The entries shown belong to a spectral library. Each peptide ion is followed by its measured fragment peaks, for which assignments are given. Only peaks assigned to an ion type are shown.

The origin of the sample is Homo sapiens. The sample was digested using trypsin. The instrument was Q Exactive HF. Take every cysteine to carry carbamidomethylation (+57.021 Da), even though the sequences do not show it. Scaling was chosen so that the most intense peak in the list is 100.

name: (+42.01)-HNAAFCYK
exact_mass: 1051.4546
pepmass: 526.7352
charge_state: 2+
ms2:
  - [110.072, 9, "imm(H)"]
  - [120.081, 18, "imm(F)"]
  - [129.102, 77, "y1-H2O"]
  - [130.086, 35, "y1-NH3"]
  - [133.043, 26, "imm(C(cam))"]
  - [136.076, 66, "imm(Y)"]
  - [147.112, 46, "y1"]
  - [152.082, 100, "a1"]
  - [180.077, 10, "b1"]
  - [257.125, 7, "int(NAA)"]
  - [276.109, 23, "b2-H2O"]
  - [294.120, 12, "b2"]
  - [310.176, 21, "y2"]
  - [347.149, 8, "b3-H2O"]
  - [418.180, 7, "b4-H2O"]
  - [436.193, 27, "b4"]
  - [470.205, 8, "y3"]
  - [583.265, 20, "b5"]
  - [617.274, 7, "y4"]
  - [759.349, 21, "y6"]
Estimated probability: 0.90